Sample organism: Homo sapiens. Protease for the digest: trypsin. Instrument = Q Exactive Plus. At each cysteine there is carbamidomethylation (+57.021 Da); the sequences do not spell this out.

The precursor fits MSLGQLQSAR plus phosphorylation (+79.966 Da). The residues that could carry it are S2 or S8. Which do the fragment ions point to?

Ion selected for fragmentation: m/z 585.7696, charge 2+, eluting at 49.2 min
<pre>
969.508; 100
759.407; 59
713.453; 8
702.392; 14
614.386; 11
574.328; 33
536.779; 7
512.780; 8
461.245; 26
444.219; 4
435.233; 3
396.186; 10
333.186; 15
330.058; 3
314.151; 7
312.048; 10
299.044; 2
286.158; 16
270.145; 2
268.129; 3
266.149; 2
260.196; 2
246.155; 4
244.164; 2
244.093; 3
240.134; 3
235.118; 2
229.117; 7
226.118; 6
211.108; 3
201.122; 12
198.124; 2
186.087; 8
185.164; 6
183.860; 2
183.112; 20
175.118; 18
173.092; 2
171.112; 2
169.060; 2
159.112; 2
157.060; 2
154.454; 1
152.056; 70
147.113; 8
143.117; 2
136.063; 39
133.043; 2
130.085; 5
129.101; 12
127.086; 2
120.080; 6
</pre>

The answer is S2, corresponding to MS(ph)LGQLQSAR. What is seen for y4 at 461.245, y5 at 574.328 and y7 at 759.407 fits S2 and does not fit S8.

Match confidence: 99%
Explained peaks: 759.407 y7, 574.328 y5, 461.245 y4, 175.118 y1, 333.186 y3, 702.392 y6, 536.779 prec-H3PO4^2+, 314.151 b3-H3PO4, 246.155 y2, 444.219 y4-NH3, 299.044 b2